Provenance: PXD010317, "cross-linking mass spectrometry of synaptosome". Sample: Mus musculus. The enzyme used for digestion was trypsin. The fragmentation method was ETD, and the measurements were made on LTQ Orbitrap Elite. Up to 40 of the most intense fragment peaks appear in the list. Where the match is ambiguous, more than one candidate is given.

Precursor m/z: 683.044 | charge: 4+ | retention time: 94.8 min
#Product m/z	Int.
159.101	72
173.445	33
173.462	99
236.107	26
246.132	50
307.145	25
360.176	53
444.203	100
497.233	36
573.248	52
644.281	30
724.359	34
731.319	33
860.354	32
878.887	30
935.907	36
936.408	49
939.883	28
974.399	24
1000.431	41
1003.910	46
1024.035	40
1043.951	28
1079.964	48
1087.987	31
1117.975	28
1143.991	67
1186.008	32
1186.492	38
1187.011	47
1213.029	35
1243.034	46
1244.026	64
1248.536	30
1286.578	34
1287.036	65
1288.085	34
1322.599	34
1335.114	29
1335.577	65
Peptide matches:
1) AM[Oxidation]AHEASENDMVDDISQELNHNSR [98%]
PTMs: oxidation on M2; Chemical formula: C107H169N35O45S2; Intensity explained: 55%; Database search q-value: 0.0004; Protein: Transient receptor potential cation channel subfamily M member 3 (Trpm3, J9SQF3); Location: 700-723; Neutral mass: 2728.147 Da; Order not fixed by the main ion series: A1-M2, D10-E18, L19-N20
Marked peaks: 444.203 c4, 159.101 z1, 1143.991 z20²⁺, 360.176 z3, 573.248 c5, 246.132 z2, 936.408 z16²⁺ isotope, 1243.034 c22²⁺, 1003.910 c18²⁺, 1000.431 z17²⁺, 935.907 z16²⁺, 497.233 z4, 724.359 z6, 731.319 c7, 860.354 c8, 1186.008 c21²⁺, 644.281 c6, 878.887 z15²⁺, 1043.951 z18²⁺, 236.107 c2, 307.145 c3, 974.399 c9